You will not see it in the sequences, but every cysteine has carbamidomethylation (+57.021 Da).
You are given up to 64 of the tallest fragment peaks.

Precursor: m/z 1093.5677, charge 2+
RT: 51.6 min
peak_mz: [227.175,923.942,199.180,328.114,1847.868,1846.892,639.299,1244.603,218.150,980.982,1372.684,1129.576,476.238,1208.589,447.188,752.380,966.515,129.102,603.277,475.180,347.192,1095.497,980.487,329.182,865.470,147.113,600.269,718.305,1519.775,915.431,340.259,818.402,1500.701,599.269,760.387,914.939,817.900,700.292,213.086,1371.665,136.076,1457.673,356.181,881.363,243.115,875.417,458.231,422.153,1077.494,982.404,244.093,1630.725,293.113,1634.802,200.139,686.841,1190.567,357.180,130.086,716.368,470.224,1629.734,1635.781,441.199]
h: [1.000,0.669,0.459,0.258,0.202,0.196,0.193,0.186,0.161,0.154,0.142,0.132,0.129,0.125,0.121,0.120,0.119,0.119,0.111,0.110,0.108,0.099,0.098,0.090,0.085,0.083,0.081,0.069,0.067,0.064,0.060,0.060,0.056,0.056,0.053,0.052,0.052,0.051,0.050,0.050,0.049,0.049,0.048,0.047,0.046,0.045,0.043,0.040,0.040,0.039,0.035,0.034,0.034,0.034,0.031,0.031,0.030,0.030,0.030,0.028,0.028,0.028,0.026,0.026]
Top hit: LLIPDDFKDYTLLYEEAK
Certainty: 0.99
Mods: none
Chemical formula: C103H156N20O32
Calculated monoisotopic mass: 2185.1195 Da
Intensity explained: 80%
Order not fixed by the main ion series: none
What each peak is:
| m/z | ion |
|---|---|
| 129.102 | y1-H2O |
| 130.086 | y1-NH3 |
| 136.076 | immonium Y |
| 147.113 | y1 |
| 199.180 | a2 |
| 200.139 | y2-H2O |
| 213.086 | PD internal |
| 218.150 | y2 |
| 227.175 | b2 |
| 293.113 | YE internal |
| 328.114 | PDD internal |
| 329.182 | y3-H2O |
| 340.259 | b3 |
| 347.192 | y3 |
| 422.153 | YEE internal |
| 441.199 | IPDD internal |
| 458.231 | y4-H2O |
| 475.180 | PDDF internal |
| 476.238 | y4 |
| 603.277 | PDDFK internal |
| 639.299 | y5 |
| 718.305 | PDDFKD internal |
| 752.380 | y6 |
| 760.387 | y12^2 |
| 817.900 | y13^2 |
| 818.402 | y13^2 isotope |
| 865.470 | y7 |
| 875.417 | y14^2 |
| 914.939 | y15-H2O^2 |
| 915.431 | y15-NH3^2 |
| 923.942 | y15^2 |
| 966.515 | y8 |
| 980.487 | y16^2 |
| 980.982 | y16^2 isotope |
| 1129.576 | y9 |
| 1244.603 | y10 |
| 1372.684 | y11 |
| 1519.775 | y12 |
| 1634.802 | y13 |
| 1846.892 | y15 |

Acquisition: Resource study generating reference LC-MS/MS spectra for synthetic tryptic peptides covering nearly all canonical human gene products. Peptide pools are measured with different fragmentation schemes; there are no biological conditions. Sample conditions: run type: standard. Which fragmentation method? HCD. The sample consists of synthetic peptides.